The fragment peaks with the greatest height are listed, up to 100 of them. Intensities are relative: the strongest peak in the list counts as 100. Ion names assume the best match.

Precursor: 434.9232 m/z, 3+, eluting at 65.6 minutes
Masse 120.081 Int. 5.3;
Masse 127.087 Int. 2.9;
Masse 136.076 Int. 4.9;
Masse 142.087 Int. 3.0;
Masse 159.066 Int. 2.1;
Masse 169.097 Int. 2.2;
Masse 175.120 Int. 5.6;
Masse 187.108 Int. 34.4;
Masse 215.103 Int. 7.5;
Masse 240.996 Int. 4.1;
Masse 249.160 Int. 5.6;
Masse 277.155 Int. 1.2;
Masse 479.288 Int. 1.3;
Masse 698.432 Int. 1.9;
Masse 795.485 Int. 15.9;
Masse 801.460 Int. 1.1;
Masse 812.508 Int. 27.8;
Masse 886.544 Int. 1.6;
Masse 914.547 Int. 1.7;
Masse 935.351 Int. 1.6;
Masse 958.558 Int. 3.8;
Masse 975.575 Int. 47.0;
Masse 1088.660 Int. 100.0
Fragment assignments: 175.12 -> y1; 812.51 -> y7; 975.58 -> y8; 1088.66 -> y9; 215.10 -> b2; 698.43 -> y6-NH3; 795.49 -> y7-NH3; 958.56 -> y8-NH3; 479.29 -> y8-H2O(2+); 187.11 -> a2; 169.10 -> int PA; 249.16 -> int IY-CO; 277.16 -> int IY; 136.08 -> Imm-Y
Best match: DVIYPARISLR
Confidence: fairly high, 90%
Mods: none | Calculated monoisotopic mass: 1301.7456 Da | Share of listed intensity explained: 92% | Cleavages seen: 4 of 10

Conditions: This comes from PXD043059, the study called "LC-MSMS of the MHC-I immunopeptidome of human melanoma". The specimen is from Homo sapiens. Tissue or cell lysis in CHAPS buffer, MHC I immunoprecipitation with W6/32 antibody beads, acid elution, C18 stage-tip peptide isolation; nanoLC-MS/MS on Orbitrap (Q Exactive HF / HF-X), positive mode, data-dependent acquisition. The analysis was done without digesting the sample with a protease.